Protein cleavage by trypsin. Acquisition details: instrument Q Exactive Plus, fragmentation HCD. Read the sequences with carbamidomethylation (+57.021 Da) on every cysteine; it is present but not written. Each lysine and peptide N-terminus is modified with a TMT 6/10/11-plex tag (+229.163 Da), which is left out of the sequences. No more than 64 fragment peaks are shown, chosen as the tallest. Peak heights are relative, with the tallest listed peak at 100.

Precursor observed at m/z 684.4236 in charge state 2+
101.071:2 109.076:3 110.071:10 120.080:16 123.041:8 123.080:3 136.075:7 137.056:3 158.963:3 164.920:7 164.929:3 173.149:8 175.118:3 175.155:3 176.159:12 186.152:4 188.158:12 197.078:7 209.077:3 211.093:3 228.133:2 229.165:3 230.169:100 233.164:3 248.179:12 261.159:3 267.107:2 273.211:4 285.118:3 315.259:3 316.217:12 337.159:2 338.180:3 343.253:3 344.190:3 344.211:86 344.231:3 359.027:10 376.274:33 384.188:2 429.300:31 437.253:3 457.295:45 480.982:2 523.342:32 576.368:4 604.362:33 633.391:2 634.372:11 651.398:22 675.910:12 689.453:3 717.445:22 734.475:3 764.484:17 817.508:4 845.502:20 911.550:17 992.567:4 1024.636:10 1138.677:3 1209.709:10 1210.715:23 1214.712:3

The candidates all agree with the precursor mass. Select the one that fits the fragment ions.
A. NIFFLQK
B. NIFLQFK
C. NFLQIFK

Answer B: NIFLQFK. Matched b and y ions stand at 8 for A, 12 for B and 8 for C.

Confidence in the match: firm
Peaks accounted for: 230.169: intact tag, 344.211: b1, 457.295: b2, 604.362: b3, 376.274: y1, 523.342: y2, 429.300: a2, 651.398: y3, 717.445: b4, 845.502: b5, 911.550: y5, 764.484: y4, 120.080: Imm-F, 316.217: a1, 675.910: precursor-NH3 2+, 634.372: y3-NH3, 1024.636: y6, 992.567: b6, 817.508: a5, 576.368: a3, 689.453: a4, 261.159: int(IF), 233.164: int(IF-CO), 633.391: y3-H2O, 101.071: Imm-Q